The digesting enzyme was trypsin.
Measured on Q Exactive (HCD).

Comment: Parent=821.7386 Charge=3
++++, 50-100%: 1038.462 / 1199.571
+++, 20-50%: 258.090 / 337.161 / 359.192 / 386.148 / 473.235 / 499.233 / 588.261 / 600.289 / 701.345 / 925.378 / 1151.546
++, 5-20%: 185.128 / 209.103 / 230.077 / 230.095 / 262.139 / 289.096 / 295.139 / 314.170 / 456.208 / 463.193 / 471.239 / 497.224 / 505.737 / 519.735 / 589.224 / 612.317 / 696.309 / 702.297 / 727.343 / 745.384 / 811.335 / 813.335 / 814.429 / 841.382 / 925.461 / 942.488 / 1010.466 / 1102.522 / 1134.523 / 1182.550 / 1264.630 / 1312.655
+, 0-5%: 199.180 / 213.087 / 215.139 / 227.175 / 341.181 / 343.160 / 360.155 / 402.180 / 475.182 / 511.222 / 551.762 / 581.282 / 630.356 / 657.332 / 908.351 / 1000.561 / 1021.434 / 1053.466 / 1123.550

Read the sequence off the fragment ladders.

The precursor ion (m/z 821.7386, charge 3+) has a neutral mass of 2462.194 Da.

Beginning at water plus a proton (19.018), read the y ions from the C-terminus:
y2 262.139: +243.121 = a gap that could be D + K, or R + S
y3 359.192: +97.053 = P
y4 473.235: +114.043 = N
y5 588.261: +115.026 = D
y6 701.345: +113.084 = L/I
y7 814.429: +113.084 = L/I
y8 942.488: +128.059 = Q
y9 1102.522: +160.034 = C(+57.02)
y10 1199.571: +97.049 = P
y11 1312.655: +113.084 = L/I
Last y -> MH+ (whole peptide): 1150.55 = a gap of unknown composition

The b series goes from the N-terminus, and its starting value is a proton (1.007):
b2 209.103: +208.096 = a gap that could be A + H
b3 337.161: +128.058 = Q
b5 581.282: +244.121 = a gap that could be F + P, or L/I + M
b6 696.309: +115.027 = D
b7 811.335: +115.026 = D
b8 925.378: +114.043 = N
b9 1038.462: +113.084 = L/I
b10 1151.546: +113.084 = L/I
b11 1264.630: +113.084 = L/I

Reading, N- to C-terminus: (208.096 Da)Q(244.121 Da)DDNLLLPC(cam)QLLDNP(243.121 Da) (unresolved stretches are given as masses). L stands for leucine or isoleucine, which have the same mass.

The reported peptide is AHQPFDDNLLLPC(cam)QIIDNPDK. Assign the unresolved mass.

Gap 208.096 -> AH (208.096)
Gap 244.121 -> PF (244.121)
Gap 243.121 -> DK (243.122)
Its calculated mass is 2462.190 Da, and the precursor gives 2462.194.

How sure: confident
Assigned peaks: internal-LL-CO (199.180); b2+ (209.103); internal-PD (213.087); internal-LL (227.175); internal-DN (230.077); internal-PC(cam)-CO (230.095); internal-PC(cam) (258.090); y2+ (262.139); internal-C(cam)Q (289.096); b3+ (337.161); y3-H2O+ (341.181); internal-DNL (343.160); y3+ (359.192); internal-PFD (360.155); internal-PC(cam)Q (386.148); internal-C(cam)QI (402.180); y4-NH3+ (456.208); b8++ (463.193); y4+ (473.235); internal-PFDD (475.182); internal-LPC(cam)Q (499.233); b9-NH3++ (511.222); b9++ (519.735); y9++ (551.762); b5+ (581.282); y5+ (588.261); internal-PFDDN (589.224); y10++ (600.289); internal-PC(cam)QII (612.317); b6+ (696.309); y6+ (701.345); internal-PC(cam)QIID (727.343); b7+ (811.335); y7+ (814.429); b8-NH3+ (908.351); b8+ (925.378); y8-NH3+ (925.461); y8+ (942.488); a9+ (1010.466); b9-NH3+ (1021.434); b9+ (1038.462); y9+ (1102.522); a10+ (1123.550); b10-NH3+ (1134.523); b10+ (1151.546); y10-NH3+ (1182.550); y10+ (1199.571); b11+ (1264.630); y11+ (1312.655)